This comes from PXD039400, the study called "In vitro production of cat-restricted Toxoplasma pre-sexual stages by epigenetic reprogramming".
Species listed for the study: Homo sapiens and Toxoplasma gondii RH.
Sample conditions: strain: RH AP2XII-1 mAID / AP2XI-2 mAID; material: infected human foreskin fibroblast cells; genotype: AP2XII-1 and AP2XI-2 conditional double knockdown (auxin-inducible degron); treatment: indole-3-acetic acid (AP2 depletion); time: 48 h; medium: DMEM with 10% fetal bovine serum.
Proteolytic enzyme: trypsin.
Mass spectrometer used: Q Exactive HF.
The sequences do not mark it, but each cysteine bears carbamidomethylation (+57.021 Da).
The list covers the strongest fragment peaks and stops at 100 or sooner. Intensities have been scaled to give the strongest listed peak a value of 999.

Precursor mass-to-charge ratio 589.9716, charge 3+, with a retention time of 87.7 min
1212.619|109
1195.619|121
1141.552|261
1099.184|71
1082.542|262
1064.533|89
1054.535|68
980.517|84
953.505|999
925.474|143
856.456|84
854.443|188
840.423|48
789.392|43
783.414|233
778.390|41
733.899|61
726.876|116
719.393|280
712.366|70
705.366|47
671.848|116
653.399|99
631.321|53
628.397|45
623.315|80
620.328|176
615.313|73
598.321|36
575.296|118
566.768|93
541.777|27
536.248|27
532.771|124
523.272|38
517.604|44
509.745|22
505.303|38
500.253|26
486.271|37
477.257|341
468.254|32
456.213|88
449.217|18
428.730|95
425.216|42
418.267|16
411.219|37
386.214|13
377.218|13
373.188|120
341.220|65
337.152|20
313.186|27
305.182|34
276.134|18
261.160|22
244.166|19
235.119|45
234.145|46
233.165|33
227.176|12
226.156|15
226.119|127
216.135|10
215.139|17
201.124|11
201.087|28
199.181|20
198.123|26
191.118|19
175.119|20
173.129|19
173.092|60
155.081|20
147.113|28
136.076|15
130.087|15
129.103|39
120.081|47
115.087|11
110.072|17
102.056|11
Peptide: AEPQFIEPHVDSIASK - 99%
PTMs: none
Explained intensity: 60%
Bond coverage: 13 of 15
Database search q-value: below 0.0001
Taxon: Toxoplasma gondii
Neutral mass: 1766.893 Da
Residues the ladder does not order: A1-E2, P3-Q4
Interpreted peaks: immonium E at 102.056; immonium H at 110.072; immonium F at 120.081; y1-H2O+ at 129.103; y1-NH3+ at 130.087; y1+ at 147.113; a2+ at 173.092; int PQ-CO at 198.123; b2+ at 201.087; y4-NH3++ at 201.124; y2-H2O+ at 216.135; int PQ at 226.119; int FI-CO at 233.165; y2+ at 234.145; int PH at 235.119; int FI at 261.160; int QF at 276.134; y3+ at 305.182; int PQF at 373.188; y4+ at 418.267; y8++ at 428.730; int PHVD at 449.217; y9-H2O++ at 468.254; y9++ at 477.257; int PQFI at 486.271; y5+ at 505.303; y14+++ at 523.272; y10-H2O++ at 532.771; int PHVDS at 536.248; y10++ at 541.777; y11++ at 598.321; int PQFIE at 615.313; y6+ at 620.328; y12++ at 671.848; int PQFIEP at 712.366; y7+ at 719.393; y13-H2O++ at 726.876; y15-NH3++ at 840.423; y8+ at 856.456; y9+ at 953.505; y10-H2O+ at 1064.533; y10+ at 1082.542